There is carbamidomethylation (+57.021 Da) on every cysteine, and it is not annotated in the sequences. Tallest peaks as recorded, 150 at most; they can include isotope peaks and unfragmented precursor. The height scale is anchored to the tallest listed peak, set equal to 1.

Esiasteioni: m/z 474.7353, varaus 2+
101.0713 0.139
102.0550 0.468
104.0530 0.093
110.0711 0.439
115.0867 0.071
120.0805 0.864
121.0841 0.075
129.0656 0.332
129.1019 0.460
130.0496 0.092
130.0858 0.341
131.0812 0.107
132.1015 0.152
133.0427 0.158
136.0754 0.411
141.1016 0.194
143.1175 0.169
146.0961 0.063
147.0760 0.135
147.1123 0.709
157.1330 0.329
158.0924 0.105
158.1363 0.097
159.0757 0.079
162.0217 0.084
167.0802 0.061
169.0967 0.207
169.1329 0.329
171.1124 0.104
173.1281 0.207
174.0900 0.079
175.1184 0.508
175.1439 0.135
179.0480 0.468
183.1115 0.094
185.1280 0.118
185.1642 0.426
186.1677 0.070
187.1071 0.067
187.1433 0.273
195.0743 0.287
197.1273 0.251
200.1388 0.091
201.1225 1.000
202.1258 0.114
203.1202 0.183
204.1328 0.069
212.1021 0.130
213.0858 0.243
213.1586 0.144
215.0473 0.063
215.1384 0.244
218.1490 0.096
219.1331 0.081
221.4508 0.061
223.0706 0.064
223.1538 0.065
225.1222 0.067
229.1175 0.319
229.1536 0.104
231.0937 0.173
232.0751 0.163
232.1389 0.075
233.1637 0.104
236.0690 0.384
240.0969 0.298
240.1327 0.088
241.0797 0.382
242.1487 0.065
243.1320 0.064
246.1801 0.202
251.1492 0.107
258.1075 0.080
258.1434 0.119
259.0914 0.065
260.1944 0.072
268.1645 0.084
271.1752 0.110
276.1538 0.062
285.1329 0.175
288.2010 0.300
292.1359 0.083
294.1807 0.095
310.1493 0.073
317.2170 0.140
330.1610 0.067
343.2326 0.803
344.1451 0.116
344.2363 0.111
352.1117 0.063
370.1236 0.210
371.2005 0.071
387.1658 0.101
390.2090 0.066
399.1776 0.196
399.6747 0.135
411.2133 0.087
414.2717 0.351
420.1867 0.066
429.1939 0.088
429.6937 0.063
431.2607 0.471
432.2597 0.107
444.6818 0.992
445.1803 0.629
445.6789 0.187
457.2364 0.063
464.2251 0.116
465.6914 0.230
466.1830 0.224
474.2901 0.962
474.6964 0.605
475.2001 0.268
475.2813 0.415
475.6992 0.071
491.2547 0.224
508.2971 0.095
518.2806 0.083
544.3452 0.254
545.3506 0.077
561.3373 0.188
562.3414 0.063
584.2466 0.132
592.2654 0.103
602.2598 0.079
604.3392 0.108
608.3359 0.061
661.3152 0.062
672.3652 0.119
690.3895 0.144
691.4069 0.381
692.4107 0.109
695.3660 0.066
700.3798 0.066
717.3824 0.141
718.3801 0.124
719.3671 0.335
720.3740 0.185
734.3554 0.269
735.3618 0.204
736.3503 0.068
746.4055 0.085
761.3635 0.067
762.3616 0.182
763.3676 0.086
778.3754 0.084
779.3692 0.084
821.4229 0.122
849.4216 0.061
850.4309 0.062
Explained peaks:
mz,ion
120.0805,F immonium
343.2326,y3
147.1123,y1
102.0550,a1
129.1019,y1-18
241.0797,b2-18
414.2717,y4
130.0858,y1-17
370.1236,b3-18
246.1801,y2
561.3373,y5
231.0937,a2
672.3652,y6-18
344.2363,y3+i
229.1536,y2-17
268.1645,internal-APV
121.0841,F immonium+i
259.0914,b2
562.3414,y5+i
Top candidate: EEEFAPVK
Posterior probability: 0.99
Mods: none
Elemental formula: C43H65N9O15
Precursor mass error: -4.2 ppm
Backbone bonds with an ion: 6 of 7
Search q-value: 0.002
Order taken from the database: none

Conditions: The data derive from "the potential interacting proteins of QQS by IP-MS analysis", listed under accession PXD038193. The sample analysed here came from Arabidopsis thaliana. The sample: material: anthers; time: flower stage 12-15; genotype: wild type; extract: anti-FLAG immunoprecipitation. Digested with trypsin. Instrument = LTQ; fragmentation = HCD.